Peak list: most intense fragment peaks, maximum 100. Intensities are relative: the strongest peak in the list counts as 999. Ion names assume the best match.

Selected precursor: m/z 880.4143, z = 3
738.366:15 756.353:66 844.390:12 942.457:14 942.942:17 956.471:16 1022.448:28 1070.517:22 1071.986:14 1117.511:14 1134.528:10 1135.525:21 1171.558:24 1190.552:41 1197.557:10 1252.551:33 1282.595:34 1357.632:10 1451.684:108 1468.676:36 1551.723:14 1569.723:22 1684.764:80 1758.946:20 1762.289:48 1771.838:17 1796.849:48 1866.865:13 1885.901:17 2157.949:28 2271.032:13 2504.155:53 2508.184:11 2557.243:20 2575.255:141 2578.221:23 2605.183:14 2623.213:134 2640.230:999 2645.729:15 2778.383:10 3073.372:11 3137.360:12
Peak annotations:
756.353: y8
956.471: y10
1070.517: y11
1171.558: y12
1357.632: y13
1022.448: b10
1135.525: b11
1282.595: b12
1468.676: b13
1569.723: b14
1796.849: b16
1117.511: b11-H2O
1551.723: b14-H2O
1866.865: b17-NH3
Leading candidate: FN[Deamidated]GGGHINHSIFWTNLSPN[Deamidated]GGGEPK, more likely than not / FNGGGHIN[Deamidated]HSIFWTNLSPN[Deamidated]GGGEPK, less likely
Measured neutral mass: 2638.221 Da

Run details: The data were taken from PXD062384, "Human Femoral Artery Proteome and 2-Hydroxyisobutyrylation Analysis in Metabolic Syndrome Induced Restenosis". This one is from Homo sapiens. The proteins had been digested by trypsin. The experiment used timsTOF Pro as its mass spectrometer. The peak lists were processed by MaxQuant, which moves fragments of known charge to their 1+ m/z.